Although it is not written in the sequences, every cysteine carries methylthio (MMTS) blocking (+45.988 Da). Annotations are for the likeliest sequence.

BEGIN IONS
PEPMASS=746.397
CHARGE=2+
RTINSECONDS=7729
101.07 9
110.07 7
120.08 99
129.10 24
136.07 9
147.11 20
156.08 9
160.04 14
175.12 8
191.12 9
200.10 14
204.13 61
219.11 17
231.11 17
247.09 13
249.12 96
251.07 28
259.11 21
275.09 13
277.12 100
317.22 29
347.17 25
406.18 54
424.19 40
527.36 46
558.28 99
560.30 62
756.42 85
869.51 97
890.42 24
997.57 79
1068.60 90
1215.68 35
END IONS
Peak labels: y1 +K (147.11), y2 +G (204.13), y3 +L (317.22), y5 +PL (527.36), y7 +DN (756.42), y8 +I (869.51), y9 +Q (997.57), y10 +A (1068.60), y11 +F (1215.68), b2 +EF (277.12), b3 +F (424.19), y1-H2O (129.10), b2-H2O (259.11), b3-H2O (406.18), a2 (249.12), int FA-CO (191.12), int AQ (200.10), int FA (219.11), int FAQ (347.17), Q immonium (101.07), F immonium (120.08)
Interpretation: EFFAQIDNPLLGK
Confidence: secure
Calculated mass: 1490.7769 Da
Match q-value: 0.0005

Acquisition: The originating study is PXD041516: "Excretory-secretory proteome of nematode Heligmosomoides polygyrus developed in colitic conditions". This one is from Heligmosomoides polygyrus bakeri. The study compares the excretory-secretory proteins of Heligmosomoides polygyrus bakeri fourth-stage larvae, males and females, that developed in mice with dextran sulphate sodium-induced colitis or in untreated control mice. Larvae were collected six days after infection, cultured by sex, and their secreted proteins identified by LC-MS/MS. Digested with trypsin. The measurements were made on LTQ Orbitrap Elite.